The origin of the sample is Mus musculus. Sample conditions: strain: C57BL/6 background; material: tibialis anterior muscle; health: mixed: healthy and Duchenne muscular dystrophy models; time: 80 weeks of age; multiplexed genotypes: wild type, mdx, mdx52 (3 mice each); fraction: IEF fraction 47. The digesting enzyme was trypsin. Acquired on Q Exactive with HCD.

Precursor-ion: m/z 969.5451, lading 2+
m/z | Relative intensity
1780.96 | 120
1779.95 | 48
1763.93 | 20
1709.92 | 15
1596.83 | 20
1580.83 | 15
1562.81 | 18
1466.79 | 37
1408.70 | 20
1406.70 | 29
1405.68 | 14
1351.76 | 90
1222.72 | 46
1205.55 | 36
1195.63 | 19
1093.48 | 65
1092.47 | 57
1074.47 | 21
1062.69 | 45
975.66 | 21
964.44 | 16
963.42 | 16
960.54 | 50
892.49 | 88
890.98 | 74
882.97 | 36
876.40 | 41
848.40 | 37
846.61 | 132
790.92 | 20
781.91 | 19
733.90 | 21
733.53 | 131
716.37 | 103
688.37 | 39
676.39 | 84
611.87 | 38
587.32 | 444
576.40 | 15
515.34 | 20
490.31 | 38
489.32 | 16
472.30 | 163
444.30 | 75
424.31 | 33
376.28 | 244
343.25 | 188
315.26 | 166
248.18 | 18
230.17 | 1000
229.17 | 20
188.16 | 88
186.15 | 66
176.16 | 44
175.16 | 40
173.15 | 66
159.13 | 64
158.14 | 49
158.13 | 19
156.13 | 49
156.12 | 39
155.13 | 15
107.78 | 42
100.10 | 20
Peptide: (tmt)-LEDEC(cam)SELK(tmt)K(tmt), very high
Mods: a TMT 6/10/11-plex tag on the N-terminus, carbamidomethylation on C5, a TMT 6/10/11-plex tag on K9 and a TMT 6/10/11-plex tag on K10; Chemical formula: C75[13C]12H147N16[15N]3O27S; Mass error: +0.4 ppm; Order not fixed by the main ion series: none
Matched peaks:
230.17: whole tag
587.32: b3
376.28: y1
343.25: b1
315.26: a1
472.30: b2
846.61: y3
733.53: y2
716.37: b4
1351.76: y7
676.39: y7²⁺
444.30: a2
1093.48: b7 iso1
1092.47: b7
960.54: precursor-H2O²⁺
1222.72: y6
1062.69: y5
876.40: b5
688.37: a4
611.87: y6²⁺
848.40: a5
1466.79: y8
1205.55: b8
1074.47: b7-H2O
975.66: y4
733.90: y8²⁺
781.91: b9²⁺
1562.81: b9
964.44: b6 iso1
963.42: b6